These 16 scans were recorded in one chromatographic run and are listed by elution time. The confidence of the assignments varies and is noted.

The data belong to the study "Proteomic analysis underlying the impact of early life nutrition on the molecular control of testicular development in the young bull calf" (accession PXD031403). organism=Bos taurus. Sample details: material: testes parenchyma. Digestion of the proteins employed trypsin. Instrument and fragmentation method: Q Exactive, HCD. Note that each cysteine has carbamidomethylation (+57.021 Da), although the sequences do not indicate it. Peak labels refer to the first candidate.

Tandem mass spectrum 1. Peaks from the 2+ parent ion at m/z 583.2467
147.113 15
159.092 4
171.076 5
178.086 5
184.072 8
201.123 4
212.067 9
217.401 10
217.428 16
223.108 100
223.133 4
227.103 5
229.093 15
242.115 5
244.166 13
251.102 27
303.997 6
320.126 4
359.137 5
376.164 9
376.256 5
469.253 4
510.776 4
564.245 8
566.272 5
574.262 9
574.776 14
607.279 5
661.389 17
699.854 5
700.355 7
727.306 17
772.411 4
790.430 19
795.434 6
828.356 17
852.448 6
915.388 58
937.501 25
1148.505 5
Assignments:
mz,ion
147.11,y1
564.25,y4
727.31,y5
828.36,y6
915.39,y7
251.10,b2
320.13,b3-H2O
223.11,a2
Putative peptide: SYSTYCQQ(deam)K
Match confidence: 65%
Other candidates: SYSTYCQ(deam)QK (confidence 35%)
These differ only in where the modification sits.

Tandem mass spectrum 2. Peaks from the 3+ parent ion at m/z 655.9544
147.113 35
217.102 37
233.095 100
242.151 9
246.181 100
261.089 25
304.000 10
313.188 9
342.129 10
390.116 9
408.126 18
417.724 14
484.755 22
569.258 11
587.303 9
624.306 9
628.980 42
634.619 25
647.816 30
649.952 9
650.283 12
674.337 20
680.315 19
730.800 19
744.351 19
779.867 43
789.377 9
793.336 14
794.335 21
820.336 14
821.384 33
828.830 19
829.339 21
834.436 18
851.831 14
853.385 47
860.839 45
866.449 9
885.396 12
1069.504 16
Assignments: nothing assigned
Putative peptide: no reliable match

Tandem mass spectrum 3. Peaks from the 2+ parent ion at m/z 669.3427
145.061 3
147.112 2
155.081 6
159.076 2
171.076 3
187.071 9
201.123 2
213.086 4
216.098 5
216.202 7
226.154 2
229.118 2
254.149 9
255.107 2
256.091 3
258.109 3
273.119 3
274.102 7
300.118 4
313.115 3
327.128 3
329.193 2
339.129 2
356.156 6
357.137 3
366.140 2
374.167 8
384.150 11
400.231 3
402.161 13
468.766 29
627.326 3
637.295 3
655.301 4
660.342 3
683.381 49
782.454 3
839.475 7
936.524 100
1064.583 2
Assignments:
mz,ion
329.19,y3
400.23,y4
683.38,y7
782.45,y8
839.48,y9
936.52,y10
468.77,y10 2+
1064.58,y12
187.07,b2
274.10,b3
402.16,b5
655.30,b8
256.09,b3-H2O
313.12,b4-H2O
384.15,b5-H2O
637.30,b8-H2O
159.08,a2
374.17,a5
660.34,precursor-H2O 2+
145.06,internal-SG
155.08,internal-PG
171.08,internal-P(ox)G
216.10,internal-SGA
254.15,internal-PGV
Putative peptide: GESGAPGVP(ox)GIAGPR
Match confidence: 70%

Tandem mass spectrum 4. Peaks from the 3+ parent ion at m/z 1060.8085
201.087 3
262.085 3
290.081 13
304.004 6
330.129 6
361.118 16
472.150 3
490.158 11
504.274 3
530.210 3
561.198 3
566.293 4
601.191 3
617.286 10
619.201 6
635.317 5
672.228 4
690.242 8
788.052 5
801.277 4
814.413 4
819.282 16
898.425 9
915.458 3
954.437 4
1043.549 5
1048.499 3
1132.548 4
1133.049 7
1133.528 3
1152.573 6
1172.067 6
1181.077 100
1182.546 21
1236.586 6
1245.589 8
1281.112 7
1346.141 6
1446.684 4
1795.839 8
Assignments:
mz,ion
617.29,y5
1152.57,y10
1795.84,y16
898.43,y16 2+
1048.50,y19 2+
1132.55,y21 2+
1181.08,y22 2+
1245.59,y23 2+
1281.11,y24 2+
290.08,b2
361.12,b3
490.16,b4
619.20,b5
690.24,b6
819.28,b7
1236.59,y11-NH3
1172.07,y22-H2O 2+
472.15,b4-H2O
601.19,b5-H2O
672.23,b6-H2O
801.28,b7-H2O
262.09,a2
201.09,internal-EA
330.13,internal-EAE
566.29,internal-PPAATQ
1133.05,y21 2+ 13C
Putative peptide: CEAEEAEPPAATQPQTSETPTSHLPESER via the M+1 peak
Match confidence: 90%

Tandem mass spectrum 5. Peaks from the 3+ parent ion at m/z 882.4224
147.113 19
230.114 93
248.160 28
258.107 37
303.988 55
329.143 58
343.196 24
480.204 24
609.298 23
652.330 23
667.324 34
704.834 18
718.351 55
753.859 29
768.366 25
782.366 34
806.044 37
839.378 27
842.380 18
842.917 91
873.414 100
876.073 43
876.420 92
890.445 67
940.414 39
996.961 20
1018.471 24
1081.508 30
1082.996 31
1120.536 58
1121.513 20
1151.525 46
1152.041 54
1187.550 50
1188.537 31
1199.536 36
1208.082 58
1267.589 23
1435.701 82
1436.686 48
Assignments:
mz,ion
147.11,y1
248.16,y2
652.33,y5
1081.51,y9
1018.47,y17 2+
1083.00,y18 2+
1151.53,y19 2+
1208.08,y20 2+
230.11,b2
343.20,b3
609.30,b5
667.32,b11 2+
782.37,b13 2+
839.38,b14 2+
940.41,b16 2+
996.96,b17 2+
1199.54,y20-NH3 2+
1187.55,b10-H2O
1188.54,b10-NH3
876.07,precursor-H2O 3+
876.42,precursor-NH3 3+
Putative peptide: TQLHEERPDVQTENSDIFQETK via the M+1 peak
Match confidence: 90%

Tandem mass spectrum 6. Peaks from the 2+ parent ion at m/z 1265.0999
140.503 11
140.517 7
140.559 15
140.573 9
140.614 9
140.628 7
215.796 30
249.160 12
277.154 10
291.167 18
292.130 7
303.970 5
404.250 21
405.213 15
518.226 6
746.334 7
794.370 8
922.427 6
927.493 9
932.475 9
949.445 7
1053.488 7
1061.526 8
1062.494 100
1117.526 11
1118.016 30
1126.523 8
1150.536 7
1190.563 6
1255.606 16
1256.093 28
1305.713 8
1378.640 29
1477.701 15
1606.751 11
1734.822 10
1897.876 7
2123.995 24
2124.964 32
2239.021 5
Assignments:
mz,ion
291.17,y3
404.25,y4
932.48,y8
1061.53,y9
1190.56,y10
1378.64,y12
1477.70,y13
1606.75,y14
1734.82,y15
1897.88,y16
949.45,y16 2+
2124.00,y18
1062.49,y18 2+
1126.52,y19 2+
277.15,b2
405.21,b3
794.37,b6
922.43,b7
1150.54,b9
2124.96,b17
1053.49,y18-H2O 2+
1117.53,y19-H2O 2+
1118.02,y19-NH3 2+
249.16,a2
1255.61,precursor-H2O 2+
1256.09,precursor-NH3 2+
292.13,internal-YQ
518.23,internal-YQPE
746.33,internal-PEYQEV
Putative peptide: LYQPEYQEVSTEEQREDISGK via the M+1 peak
Match confidence: 99%

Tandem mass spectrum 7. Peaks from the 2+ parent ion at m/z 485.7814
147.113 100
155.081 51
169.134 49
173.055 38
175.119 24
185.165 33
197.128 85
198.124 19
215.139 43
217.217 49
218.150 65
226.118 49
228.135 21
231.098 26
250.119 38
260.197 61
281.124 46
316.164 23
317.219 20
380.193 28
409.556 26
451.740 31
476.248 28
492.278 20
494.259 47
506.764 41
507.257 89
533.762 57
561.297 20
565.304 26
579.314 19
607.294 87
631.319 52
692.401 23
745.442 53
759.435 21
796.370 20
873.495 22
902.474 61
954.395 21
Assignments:
mz,ion
147.11,y1
260.20,y2
745.44,y7
873.50,y8
226.12,b2
380.19,b4-H2O
494.26,b5-NH3
565.30,b6-NH3
198.12,a2
Putative peptide: PQATIAEIK
Match confidence: 98%

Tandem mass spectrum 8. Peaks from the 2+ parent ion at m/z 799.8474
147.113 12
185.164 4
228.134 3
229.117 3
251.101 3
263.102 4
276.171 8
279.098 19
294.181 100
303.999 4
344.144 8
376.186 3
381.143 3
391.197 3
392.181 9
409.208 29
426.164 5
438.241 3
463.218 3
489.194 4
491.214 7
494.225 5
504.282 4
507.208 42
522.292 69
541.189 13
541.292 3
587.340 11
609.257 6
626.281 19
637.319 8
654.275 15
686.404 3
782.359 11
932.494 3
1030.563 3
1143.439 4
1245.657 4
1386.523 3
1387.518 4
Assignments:
mz,ion
147.11,y1
1143.44,y8
1386.52,y10
438.24,b4-H2O
185.16,a2
1387.52,y10 13C
Putative peptide: VLNEECDQN(deam)WYK
Match confidence: 15%
Other candidates: VLNEECDQ(deam)NWYK (confidence 10%)
These differ only in where the modification sits.

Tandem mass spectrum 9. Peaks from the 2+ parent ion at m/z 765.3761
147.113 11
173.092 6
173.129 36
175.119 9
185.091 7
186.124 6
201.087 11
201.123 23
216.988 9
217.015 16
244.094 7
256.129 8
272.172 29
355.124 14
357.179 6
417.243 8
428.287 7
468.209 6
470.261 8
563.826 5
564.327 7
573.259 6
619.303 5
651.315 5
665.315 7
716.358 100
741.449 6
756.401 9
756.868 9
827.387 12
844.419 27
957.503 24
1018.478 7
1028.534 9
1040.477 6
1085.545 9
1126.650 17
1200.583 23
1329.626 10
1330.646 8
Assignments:
mz,ion
175.12,y1
417.24,y3
619.30,y5
716.36,y6
844.42,y7
957.50,y8
1028.53,y9
1085.55,y10
1200.58,y11
1329.63,y12
665.32,y12 2+
201.12,b2
573.26,b6
827.39,y7-NH3
173.13,a2
756.87,precursor-NH3 2+
185.09,internal-PS
244.09,internal-N(deam)GA
357.18,internal-N(deam)GAL
Putative peptide: SLEN(deam)GALQPSDLER
Match confidence: 99%

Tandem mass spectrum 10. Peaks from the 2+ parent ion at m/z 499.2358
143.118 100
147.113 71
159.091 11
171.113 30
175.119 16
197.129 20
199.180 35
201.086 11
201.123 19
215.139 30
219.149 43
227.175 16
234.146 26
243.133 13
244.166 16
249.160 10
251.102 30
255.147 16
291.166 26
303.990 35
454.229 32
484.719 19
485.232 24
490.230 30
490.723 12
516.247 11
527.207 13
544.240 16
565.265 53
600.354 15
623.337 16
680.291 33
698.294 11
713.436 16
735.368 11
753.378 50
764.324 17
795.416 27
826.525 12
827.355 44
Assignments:
mz,ion
147.11,y1
234.15,y2
291.17,y3
454.23,y4
565.27,y5
680.29,y6
827.36,y7
171.11,b2
544.24,b5
764.32,b7
143.12,a2
516.25,a5
490.23,precursor-H2O 2+
490.72,precursor-NH3 2+
Putative peptide: GLFDE(-h2o)YGSK
Match confidence: 85%
Other candidates: GLFD(-h2o)EYGSK (confidence 5%)
These differ only in where the modification sits.

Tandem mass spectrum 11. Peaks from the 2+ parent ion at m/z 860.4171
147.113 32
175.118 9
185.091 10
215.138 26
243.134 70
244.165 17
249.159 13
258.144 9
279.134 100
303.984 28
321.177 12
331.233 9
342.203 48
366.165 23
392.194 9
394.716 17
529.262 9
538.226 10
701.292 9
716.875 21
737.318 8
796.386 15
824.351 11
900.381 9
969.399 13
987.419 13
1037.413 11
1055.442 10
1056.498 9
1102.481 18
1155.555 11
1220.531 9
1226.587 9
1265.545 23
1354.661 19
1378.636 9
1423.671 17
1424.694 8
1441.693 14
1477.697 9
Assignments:
mz,ion
279.13,y2
366.17,y3
1102.48,y10
1265.55,y11
1378.64,y12
1477.70,y13
243.13,b2
342.20,b3
1056.50,b9
1354.66,b12
1441.69,b13
392.19,y7-H2O 2+
215.14,a2
185.09,internal-SP
Putative peptide: IEVLYGDEHVAQSPY
Match confidence: 99%

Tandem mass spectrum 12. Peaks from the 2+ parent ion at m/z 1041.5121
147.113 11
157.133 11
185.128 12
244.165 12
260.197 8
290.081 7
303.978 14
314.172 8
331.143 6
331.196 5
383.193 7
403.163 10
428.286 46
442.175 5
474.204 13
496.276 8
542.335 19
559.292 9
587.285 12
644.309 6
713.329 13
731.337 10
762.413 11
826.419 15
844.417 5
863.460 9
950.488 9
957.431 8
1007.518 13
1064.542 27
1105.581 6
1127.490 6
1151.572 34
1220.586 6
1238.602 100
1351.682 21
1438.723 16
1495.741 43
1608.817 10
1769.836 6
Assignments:
mz,ion
147.11,y1
260.20,y2
428.29,y4
542.34,y5
762.41,y7
863.46,y8
950.49,y9
1007.52,y10
1064.54,y11
1151.57,y12
1238.60,y13
1351.68,y14
1438.72,y15
1495.74,y16
1608.82,y17
185.13,b2
314.17,b3
474.20,b4
587.29,b5
644.31,b6
731.34,b7
844.42,b8
1220.59,y13-H2O
713.33,b7-H2O
826.42,b8-H2O
157.13,a2
559.29,a5
290.08,internal-EC
331.14,internal-CLG
403.16,internal-LEC
Putative peptide: ALECLGSISSGGSTGYNPALK
Match confidence: 75%

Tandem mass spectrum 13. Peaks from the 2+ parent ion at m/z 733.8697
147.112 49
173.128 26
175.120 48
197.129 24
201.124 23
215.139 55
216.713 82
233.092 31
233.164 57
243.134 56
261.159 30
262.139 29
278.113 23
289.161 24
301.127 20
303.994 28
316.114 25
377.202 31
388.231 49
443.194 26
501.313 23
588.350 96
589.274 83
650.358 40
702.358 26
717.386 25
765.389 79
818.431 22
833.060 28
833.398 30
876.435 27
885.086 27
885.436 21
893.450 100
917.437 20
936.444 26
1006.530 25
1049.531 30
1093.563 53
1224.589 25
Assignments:
mz,ion
175.12,y1
650.36,y5
765.39,y6
893.45,y7
1006.53,y8
1093.56,y9
1224.59,y10
243.13,b2
702.36,b6
876.44,y7-NH3
443.19,b4-H2O
215.14,a2
Putative peptide: EIMSLQN(deam)SFQLR
Match confidence: 98%

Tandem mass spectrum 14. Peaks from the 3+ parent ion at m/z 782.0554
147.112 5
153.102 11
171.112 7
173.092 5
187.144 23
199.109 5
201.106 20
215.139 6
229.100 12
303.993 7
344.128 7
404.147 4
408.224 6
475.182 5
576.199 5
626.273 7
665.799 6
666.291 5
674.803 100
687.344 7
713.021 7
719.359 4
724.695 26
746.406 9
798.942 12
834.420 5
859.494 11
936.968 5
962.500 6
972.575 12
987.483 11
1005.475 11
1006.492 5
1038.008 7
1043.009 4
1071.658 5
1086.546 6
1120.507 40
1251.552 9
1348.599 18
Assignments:
mz,ion
147.11,y1
408.22,y4
936.97,y17 2+
987.48,y18 2+
1038.01,y19 2+
1086.55,y20 2+
724.70,y20 3+
173.09,b2
Putative peptide: ATPTTCDPTQ(deam)VDHSVLLVGFGK
Match confidence: 35%

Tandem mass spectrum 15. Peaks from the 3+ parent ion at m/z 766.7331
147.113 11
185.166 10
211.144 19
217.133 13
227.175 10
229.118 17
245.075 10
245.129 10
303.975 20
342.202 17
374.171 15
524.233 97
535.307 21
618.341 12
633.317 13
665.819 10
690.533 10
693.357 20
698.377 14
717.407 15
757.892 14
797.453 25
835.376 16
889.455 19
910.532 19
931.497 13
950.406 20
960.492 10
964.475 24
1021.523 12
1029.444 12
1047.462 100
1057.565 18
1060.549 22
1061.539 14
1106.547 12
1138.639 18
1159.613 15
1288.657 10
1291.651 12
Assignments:
mz,ion
147.11,y1
633.32,y6
835.38,y8
950.41,y9
1047.46,y10
524.23,y10 2+
698.38,b8
797.45,b9
910.53,b10
1138.64,b12
1029.44,y10-H2O
185.17,a2
211.14,internal-LP
227.18,internal-LL
229.12,internal-LD
342.20,internal-LLD
Putative peptide: LVGQGATAVLLDLPN(deam)SDGETQAK
Match confidence: 90%

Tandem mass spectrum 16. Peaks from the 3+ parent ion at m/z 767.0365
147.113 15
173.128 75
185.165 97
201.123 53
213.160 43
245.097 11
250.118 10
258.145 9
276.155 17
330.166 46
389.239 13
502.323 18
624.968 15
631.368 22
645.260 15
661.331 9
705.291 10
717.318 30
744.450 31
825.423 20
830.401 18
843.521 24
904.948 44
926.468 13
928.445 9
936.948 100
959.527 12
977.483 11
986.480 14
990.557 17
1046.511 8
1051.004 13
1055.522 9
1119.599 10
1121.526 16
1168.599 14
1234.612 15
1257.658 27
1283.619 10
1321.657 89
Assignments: nothing assigned
Putative peptide: unassigned